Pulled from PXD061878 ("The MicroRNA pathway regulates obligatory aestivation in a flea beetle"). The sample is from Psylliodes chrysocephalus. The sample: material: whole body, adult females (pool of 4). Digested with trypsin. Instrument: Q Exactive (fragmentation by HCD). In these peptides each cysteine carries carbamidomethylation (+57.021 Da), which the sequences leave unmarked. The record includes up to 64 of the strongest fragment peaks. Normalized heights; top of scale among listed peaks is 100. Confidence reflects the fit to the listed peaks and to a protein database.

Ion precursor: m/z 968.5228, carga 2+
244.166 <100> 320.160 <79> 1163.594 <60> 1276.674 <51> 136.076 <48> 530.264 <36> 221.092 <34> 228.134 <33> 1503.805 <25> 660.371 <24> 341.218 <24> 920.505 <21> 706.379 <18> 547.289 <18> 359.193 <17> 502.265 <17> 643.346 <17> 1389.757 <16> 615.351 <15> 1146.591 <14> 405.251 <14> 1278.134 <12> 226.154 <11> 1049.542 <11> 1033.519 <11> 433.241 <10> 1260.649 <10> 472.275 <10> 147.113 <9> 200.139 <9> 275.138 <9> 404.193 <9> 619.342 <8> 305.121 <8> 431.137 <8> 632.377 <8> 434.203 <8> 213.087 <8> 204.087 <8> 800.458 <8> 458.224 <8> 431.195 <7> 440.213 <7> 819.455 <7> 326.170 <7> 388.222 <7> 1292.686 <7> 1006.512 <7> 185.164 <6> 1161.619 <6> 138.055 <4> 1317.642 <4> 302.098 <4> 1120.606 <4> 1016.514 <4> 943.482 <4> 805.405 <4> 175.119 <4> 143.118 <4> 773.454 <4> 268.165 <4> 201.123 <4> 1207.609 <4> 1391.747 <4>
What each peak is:
147.113 y1
244.166 y2
359.193 y3
472.275 y4
619.342 y5
706.379 y6
819.455 y7
920.505 y8
1049.542 y9
1163.594 y10
1276.674 y11
1389.757 y12
1503.805 y13
221.092 b2
320.160 b3
433.241 b4
547.289 b5
660.371 b6
773.454 b7
226.154 y2-H2O
530.264 b5-NH3
643.346 b6-NH3
405.251 a4
632.377 a6
200.139 internal-IN-CO
201.123 internal-LS
213.087 internal-DP
228.134 internal-IN
326.170 internal-IDP
341.218 internal-INL
458.224 internal-INET
136.076 imm. Y
Peptide candidates:
* YGVINLINETLSFIDPK, probability 99%
Elemental formula: C90H142N20O27; Calculated monoisotopic mass: 1935.0353 Da; Matched intensity: 76%; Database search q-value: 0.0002; From protein: Moesin/ezrin/radixin homolog 1 (PSYICH_LOCUS12471, A0A9P0D1A4); Location: 1002-1018; Species: Psylliodes chrysocephalus